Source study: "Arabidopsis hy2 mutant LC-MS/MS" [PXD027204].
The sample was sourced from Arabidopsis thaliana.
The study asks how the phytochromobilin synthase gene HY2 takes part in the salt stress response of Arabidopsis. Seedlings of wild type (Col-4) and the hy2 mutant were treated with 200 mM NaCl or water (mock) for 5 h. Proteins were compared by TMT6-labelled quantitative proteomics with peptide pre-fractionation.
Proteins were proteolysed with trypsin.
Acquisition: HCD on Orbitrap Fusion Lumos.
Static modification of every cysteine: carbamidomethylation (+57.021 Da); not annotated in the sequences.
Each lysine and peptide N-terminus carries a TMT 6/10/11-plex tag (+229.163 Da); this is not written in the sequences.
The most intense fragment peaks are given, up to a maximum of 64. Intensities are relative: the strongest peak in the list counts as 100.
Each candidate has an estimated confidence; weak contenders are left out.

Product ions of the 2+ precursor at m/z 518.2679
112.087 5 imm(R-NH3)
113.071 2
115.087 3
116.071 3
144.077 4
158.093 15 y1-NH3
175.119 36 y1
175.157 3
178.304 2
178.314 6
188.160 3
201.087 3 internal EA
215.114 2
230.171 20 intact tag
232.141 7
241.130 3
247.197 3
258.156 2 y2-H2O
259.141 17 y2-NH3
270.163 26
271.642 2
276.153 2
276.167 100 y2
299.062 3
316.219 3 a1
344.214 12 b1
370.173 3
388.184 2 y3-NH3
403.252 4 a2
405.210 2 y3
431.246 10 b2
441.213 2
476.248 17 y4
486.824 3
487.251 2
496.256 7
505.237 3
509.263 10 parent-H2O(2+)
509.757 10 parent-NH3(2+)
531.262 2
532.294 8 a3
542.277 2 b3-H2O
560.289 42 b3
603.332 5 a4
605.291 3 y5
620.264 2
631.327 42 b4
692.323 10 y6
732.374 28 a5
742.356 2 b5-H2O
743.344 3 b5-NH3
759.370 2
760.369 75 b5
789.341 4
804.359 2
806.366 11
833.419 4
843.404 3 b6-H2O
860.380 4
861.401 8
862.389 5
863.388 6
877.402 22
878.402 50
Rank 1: NSEAETR
Assignment confidence: very strong
Modifications: only the fixed ones
Molecular formula: C38[13C]4H71N12[15N]O17
Monoisotopic mass: 1034.5195 Da
From protein: Methyl-CpG-binding domain-containing protein 11 (MBD11, Q9LW00)
Organism: Arabidopsis thaliana
Neutral mass: 1034.521 Da